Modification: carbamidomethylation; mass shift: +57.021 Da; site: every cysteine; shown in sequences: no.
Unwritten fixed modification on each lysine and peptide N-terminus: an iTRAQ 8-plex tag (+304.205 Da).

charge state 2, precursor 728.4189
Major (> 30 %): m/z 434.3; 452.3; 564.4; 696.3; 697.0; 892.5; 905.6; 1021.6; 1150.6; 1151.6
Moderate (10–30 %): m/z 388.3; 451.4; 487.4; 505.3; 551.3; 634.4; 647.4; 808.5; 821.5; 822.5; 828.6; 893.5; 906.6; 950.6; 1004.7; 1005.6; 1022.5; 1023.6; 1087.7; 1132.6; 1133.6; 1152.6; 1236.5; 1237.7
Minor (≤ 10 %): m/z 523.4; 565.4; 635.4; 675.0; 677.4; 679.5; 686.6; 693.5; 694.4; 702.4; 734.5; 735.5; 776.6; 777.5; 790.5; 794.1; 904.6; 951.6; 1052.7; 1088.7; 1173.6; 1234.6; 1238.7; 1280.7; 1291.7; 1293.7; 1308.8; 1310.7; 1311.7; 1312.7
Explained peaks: 451.4 y1+ | 564.4 y2+ | 679.5 y3+ | 808.5 y4+ | 905.6 y5+ | 1004.7 y6+ | 452.3 b1+ | 551.3 b2+ | 777.5 b4+ | 892.5 b5+ | 1005.6 b6+ | 790.5 y4-H2O+ | 523.4 a2+ | 565.4 y2+ isotope | 893.5 b5+ isotope | 906.6 y5+ isotope
First choice: M[Oxidation]VPEDIK
Confidence: 0.99
Molecular formula: C50[13C]14H110N14[15N]2O19S
Theoretical neutral mass: 1454.8264 Da
Backbone bonds with an ion: 6 of 6
From protein: RNA helicase (Mov10, A6K3P8)
Location: 588-594
Residues the ladder does not order: none

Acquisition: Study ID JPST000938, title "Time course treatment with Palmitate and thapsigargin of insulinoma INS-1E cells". Material from Rattus rattus was analysed. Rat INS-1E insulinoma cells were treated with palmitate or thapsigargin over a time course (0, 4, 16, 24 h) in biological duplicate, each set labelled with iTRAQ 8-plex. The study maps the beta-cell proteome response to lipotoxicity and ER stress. Proteins were subjected to digestion with trypsin. Setup: LTQ Orbitrap Velos, CID. Fragments were measured at unit resolution, so match them within 0.5 m/z.